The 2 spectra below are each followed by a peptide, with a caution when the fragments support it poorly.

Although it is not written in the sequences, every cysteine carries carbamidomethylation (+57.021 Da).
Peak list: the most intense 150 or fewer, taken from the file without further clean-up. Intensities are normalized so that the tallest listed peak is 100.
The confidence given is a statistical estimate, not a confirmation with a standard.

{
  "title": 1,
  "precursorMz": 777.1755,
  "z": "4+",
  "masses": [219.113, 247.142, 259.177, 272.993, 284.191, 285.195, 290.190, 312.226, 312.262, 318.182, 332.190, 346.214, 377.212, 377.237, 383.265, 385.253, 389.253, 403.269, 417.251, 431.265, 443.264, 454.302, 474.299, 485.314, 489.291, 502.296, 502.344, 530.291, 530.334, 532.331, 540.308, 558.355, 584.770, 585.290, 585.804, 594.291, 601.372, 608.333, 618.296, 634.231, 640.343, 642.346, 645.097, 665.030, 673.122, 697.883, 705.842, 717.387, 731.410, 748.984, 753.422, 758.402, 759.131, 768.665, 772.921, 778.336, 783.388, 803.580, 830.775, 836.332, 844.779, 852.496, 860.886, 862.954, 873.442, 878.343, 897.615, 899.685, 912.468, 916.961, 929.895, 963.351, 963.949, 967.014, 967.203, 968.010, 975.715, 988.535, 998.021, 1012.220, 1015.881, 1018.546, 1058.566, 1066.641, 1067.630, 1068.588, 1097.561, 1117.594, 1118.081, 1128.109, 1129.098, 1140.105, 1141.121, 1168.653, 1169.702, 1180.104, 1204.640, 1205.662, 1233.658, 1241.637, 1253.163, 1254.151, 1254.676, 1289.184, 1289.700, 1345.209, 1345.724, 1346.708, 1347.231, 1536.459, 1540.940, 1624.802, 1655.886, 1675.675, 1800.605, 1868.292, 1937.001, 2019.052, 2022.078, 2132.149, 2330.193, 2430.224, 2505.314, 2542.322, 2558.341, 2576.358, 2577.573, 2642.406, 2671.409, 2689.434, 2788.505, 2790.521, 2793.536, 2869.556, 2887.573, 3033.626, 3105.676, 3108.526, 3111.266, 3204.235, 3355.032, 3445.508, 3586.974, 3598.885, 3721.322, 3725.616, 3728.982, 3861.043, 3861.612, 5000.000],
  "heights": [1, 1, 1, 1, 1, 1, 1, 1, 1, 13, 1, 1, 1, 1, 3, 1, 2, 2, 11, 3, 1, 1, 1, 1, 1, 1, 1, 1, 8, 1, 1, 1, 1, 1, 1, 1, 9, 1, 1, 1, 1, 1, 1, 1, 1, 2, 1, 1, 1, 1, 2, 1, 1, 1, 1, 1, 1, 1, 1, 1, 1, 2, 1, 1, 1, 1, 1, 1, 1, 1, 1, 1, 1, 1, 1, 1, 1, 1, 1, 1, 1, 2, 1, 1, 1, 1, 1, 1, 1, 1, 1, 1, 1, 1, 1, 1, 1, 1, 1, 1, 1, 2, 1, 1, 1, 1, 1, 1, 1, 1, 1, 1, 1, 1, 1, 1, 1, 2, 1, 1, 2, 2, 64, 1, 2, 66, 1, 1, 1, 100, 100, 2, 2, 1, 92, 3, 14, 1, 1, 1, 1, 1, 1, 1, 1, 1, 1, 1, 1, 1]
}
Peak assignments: y5 at 640.343, y6 at 753.422, y6 2+ at 377.212, y7 at 852.496, y16 at 2019.052, y17 at 2132.149, y18 2+ at 1140.105, y19 2+ at 1204.640, y20 at 2505.314, y20 2+ at 1253.163, y21 at 2576.358, y22 at 2689.434, y23 at 2788.505, y23 4+ at 697.883, y24 at 2887.573, y25 3+ at 1012.220, b2 at 219.113, b3 at 318.182, b4 at 417.251, b5 at 530.334, b6 at 601.372, y21-H2O at 2558.341, y22-H2O at 2671.409, y24-H2O at 2869.556, b22-NH3 2+ at 1289.184, a3 at 290.190, a4 at 389.253, a5 at 502.344, parent-NH3 4+ at 772.921, parent at 3105.676, int. FV at 247.142, int. FVV at 346.214, int. VVLA at 383.265
First choice: AFVVLAPEFLSHDRDQLTK[hydroxyisobutyryl]VLQEHVK
Reliability: 30%
Alternative assignments: something unlisted, 70%

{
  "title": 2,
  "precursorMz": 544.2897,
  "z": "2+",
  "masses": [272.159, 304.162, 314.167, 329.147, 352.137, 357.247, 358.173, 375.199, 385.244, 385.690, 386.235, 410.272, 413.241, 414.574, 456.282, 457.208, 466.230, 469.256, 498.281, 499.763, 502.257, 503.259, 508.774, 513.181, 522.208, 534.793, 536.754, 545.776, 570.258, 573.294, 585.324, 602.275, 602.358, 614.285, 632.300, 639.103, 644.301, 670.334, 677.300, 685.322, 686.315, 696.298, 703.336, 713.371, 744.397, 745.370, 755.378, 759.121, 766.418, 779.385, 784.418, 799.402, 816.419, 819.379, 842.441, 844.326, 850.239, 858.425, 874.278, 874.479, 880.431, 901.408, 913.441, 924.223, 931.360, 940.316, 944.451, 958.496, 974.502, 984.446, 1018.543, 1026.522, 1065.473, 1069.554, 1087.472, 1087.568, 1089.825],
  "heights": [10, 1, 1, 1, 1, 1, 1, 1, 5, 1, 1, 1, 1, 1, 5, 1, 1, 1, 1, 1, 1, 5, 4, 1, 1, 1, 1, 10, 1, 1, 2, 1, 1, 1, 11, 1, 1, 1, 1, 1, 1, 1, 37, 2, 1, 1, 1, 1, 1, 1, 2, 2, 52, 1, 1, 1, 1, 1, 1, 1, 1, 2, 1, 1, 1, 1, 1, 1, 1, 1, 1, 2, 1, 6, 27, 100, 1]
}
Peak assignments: y2 at 304.162, y3 at 375.199, y4 at 503.259, y5 at 632.300, y6 at 703.336, y7 at 816.419, y8 2+ at 508.774, b2 at 272.159, b3 at 385.244, b4 at 456.282, b5 at 585.324, b7 at 784.418, y3-NH3 at 358.173, y5-H2O at 614.285, y6-H2O at 685.322, y6-NH3 at 686.315, y7-NH3 at 799.402, y8-H2O 2+ at 499.763, a3 at 357.247, parent at 1087.568, int. AEQ at 329.147
First choice: AK[Lactyl]LAEQAER
Reliability: 90%

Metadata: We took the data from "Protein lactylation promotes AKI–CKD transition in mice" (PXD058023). Species sampled: Mus musculus. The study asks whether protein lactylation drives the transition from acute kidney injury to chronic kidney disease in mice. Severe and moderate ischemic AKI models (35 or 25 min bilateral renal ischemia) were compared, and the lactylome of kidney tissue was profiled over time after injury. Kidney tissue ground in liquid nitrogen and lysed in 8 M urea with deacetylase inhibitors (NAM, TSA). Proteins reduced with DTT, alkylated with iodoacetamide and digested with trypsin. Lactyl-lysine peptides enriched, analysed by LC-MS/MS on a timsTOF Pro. Digestion was done with trypsin. Instrument | timsTOF Pro. Multiply charged fragments may be listed at their singly charged m/z, since the data were charge-deconvoluted.